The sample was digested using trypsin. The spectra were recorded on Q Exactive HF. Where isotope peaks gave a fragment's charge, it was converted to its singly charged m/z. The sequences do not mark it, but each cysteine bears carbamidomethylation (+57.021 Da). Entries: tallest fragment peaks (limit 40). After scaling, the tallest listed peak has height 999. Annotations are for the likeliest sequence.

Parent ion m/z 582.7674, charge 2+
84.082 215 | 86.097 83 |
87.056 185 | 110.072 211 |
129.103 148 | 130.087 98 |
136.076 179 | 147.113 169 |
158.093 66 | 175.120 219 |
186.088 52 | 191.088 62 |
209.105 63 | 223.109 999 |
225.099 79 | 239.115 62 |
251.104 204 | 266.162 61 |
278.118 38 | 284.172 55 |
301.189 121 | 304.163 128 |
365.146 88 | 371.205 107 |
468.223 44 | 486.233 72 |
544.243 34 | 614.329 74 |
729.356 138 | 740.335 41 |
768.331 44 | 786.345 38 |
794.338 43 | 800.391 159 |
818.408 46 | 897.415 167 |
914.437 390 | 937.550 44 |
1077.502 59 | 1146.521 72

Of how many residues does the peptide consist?
It contains 10 residues.

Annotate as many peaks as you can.
147.113 y1 +K, 284.172 y2 +H, 371.205 y3 +S, 486.233 y4 +D, 614.329 y5 +K, 729.356 y6 +D, 800.391 y7 +A, 914.437 y8 +N, 1077.502 y9 +Y, 251.104 b2 +SY, 365.146 b3 +N, 794.338 b7, 129.103 y1-H2O, 130.087 y1-NH3, 266.162 y2-H2O, 468.223 y4-H2O, 897.415 y8-NH3, 223.109 a2, 158.093 NA-CO internal, 186.088 NA internal, 225.099 SH internal, 84.082 Imm-K-NH3, 87.056 Imm-N, 110.072 Imm-H, 136.076 Imm-Y

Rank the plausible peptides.
SYNADKDSHK (prob. 0.99)

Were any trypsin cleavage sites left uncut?
Total missed: 1 (after K6).

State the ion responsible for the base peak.
The annotation at m/z 223.109 is a2, which stands for the first 2 residues (SY), charge 1+, minus CO.